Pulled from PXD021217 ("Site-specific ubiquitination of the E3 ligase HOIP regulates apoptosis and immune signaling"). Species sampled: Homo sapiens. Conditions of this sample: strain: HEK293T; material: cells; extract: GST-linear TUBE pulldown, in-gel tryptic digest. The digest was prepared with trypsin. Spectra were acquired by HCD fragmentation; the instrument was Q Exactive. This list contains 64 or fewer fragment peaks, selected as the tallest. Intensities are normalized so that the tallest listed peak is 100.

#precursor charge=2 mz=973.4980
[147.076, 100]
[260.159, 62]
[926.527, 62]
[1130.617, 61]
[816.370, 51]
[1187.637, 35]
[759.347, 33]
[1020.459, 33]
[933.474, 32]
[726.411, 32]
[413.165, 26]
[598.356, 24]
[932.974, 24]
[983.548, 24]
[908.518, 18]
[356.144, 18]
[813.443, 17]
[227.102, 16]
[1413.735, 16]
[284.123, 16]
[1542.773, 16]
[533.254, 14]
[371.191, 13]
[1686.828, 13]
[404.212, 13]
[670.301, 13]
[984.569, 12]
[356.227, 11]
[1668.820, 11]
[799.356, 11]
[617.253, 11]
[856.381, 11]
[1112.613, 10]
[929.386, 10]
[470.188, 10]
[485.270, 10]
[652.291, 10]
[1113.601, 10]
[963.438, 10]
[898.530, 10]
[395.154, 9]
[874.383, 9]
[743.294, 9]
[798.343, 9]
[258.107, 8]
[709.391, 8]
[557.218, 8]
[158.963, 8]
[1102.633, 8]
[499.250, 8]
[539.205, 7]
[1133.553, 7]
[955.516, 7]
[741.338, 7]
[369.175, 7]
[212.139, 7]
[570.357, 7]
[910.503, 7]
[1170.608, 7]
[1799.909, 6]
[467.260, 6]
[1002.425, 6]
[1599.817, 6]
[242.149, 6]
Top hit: KVQELQSLGFGPEEGSLQ
Probability correct: 0.99
Modified residues: none
Formula: C85H136N22O30
Calculated mass: 1944.9793 Da
Matched intensity: 76%
Backbone bonds with an ion: 13 of 17
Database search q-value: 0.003
Protein match: E3 ubiquitin-protein ligase RNF31 (RNF31, Q96EP0)
Organism: Homo sapiens
Cleavage: one end was not made by the enzyme
Residues the ladder does not order: K1-Q3, P12-E13, G15-S16
Fragment matches:
147.08 → y1
227.10 → internal PE
242.15 → y2-H2O
258.11 → internal QE
260.16 → y2
284.12 → internal GPE
356.14 → internal PEE
356.23 → b3
371.19 → internal QEL
404.21 → y4
413.17 → internal GPEE
467.26 → b4-H2O
485.27 → b4
499.25 → internal QELQ
533.25 → y5
570.36 → a5
598.36 → b5
709.39 → b6-NH3
726.41 → b6
741.34 → y7-H2O
759.35 → y7
813.44 → b7
816.37 → y8
898.53 → a8
908.52 → b8-H2O
926.53 → b8
963.44 → y9
983.55 → b9
1020.46 → y10
1112.61 → b10-H2O
1130.62 → b10
1133.55 → y11
1170.61 → b11-NH3
1187.64 → b11
1413.74 → b13
1542.77 → b14
1668.82 → b16-H2O
1686.83 → b16
1799.91 → b17